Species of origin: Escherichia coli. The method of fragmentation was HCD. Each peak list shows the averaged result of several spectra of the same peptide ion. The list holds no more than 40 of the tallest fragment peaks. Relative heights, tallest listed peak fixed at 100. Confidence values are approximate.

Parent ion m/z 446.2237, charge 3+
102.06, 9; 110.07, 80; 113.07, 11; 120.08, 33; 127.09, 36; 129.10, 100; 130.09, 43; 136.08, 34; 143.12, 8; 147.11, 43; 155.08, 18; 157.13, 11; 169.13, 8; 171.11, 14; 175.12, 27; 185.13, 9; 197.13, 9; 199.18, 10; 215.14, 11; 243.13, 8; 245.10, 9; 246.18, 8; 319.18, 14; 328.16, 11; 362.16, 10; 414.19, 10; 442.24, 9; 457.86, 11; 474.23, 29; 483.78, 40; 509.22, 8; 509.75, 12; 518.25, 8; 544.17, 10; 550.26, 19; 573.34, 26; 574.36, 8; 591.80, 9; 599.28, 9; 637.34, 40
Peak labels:
  120.08 Imm-F
  127.09 a2
  129.10 y1-H2O
  130.09 y1-NH3
  147.11 y1
  155.08 b2
  197.13 y3(2+)
  246.18 y2
  573.34 y5-CH4SO
  591.80 y10(2+)
  599.28 b6
  637.34 y5
Best match: GPSKDNTPM[Oxidation]FVK, high, 99%
PTMs: oxidation on M9 | Formula: C58H93N15O19S | Calculated monoisotopic mass: 1335.6493 Da | Protein match: Glyceraldehyde-3-phosphate dehydrogenase A (gapA, P0A9B2) | Position in protein: 121-132 | Protein's organism: Escherichia coli